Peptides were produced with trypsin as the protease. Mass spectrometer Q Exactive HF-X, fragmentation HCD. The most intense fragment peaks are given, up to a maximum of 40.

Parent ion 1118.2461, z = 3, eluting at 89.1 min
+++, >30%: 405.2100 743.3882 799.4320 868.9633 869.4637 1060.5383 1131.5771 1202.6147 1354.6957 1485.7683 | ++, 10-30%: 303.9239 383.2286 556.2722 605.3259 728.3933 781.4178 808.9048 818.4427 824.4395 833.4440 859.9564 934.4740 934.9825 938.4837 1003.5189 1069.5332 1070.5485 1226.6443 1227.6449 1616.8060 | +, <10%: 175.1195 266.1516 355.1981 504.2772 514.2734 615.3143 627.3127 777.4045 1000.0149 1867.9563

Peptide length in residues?
The peptide has 33 residues.

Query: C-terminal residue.
The residue is arginine (R).

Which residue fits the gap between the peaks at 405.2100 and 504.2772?
For a gap of 99.0672, the match is valine (V), with residue mass 99.0684.

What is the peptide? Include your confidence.
1) ERESILAPSSGVQPTLAMPSVAAGGQNVTVTER (99%)

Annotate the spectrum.
1485.7683 [y15+], 799.4320 [b7+], 1060.5383 [y10+], 869.4637 [b17++ iso1], 743.3882 [y15++], 1202.6147 [y12+], 1131.5771 [y11+], 868.9633 [b17++], 1354.6957 [b13+], 405.2100 [y3+], 556.2722 [int. PSSGVQ], 605.3259 [y5+], 1003.5189 [y9+], 728.3933 [b6+], 1070.5485 [b10+], 383.2286 [int. PTLA], 824.4395 [b16-H2O++], 833.4440 [b16++], 808.9048 [y16++], 859.9564 [b17-H2O++], 1227.6449 [b12+ iso1], 1226.6443 [b12+], 818.4427 [y7+], 781.4178 [b7-H2O+], 1616.8060 [y16+], 1000.0149 [y20++], 504.2772 [y4+], 175.1195 [y1+], 615.3143 [b5+], 1867.9563 [b18+], 355.1981 [int. PSVA], 514.2734 [int. PTLAM]

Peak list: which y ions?
y1, y3, y4, y5, y7, y9, y10, y11, y12, y15, y16 and y20.

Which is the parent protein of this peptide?
Desmoglein-2 (Dsg2, O55111), residues 1021 to 1053 (shared; other genes: 1).

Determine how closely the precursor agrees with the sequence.
The deviation from the calculated m/z of 1118.2437 is +2.1 ppm.

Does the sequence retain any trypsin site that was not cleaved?
1 (after R2).